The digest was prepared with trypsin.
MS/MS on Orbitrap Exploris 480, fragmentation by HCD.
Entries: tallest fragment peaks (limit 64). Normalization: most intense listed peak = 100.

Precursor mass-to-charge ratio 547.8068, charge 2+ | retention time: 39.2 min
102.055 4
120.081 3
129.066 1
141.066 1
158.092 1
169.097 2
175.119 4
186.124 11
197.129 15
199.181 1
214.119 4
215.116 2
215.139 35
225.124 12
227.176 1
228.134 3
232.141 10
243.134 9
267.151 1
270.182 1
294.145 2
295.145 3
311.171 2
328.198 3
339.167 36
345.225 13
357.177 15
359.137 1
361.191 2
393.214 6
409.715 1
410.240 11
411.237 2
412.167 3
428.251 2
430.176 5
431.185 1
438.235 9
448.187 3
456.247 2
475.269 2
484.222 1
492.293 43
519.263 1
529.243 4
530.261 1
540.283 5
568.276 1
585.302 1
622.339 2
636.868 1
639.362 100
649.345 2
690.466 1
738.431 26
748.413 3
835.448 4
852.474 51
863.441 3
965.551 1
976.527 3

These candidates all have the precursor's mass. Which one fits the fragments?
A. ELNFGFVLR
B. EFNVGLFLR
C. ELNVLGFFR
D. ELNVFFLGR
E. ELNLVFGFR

It is D, ELNVFFLGR.

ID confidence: high, 99%
Matched peaks: y5 (639.362); y7 (852.474); y4 (492.293); b3-H2O (339.167); a2 (215.139); y6 (738.431); b3 (357.177); y3 (345.225); b2-H2O (225.124); int NV-CO (186.124); y2 (232.141); b2 (243.134); b4-H2O (438.235); y7-NH3 (835.448); y1 (175.119); int NV (214.119); a1 (102.055); int LN (228.134); imm(F) (120.081); y3-NH3 (328.198); int FF (295.145); b4 (456.247); a4 (428.251); y5-NH3 (622.339); y2-NH3 (215.116); y4-NH3 (475.269); y8 (965.551); y1-NH3 (158.092); b5-H2O (585.302); int FF-CO (267.151)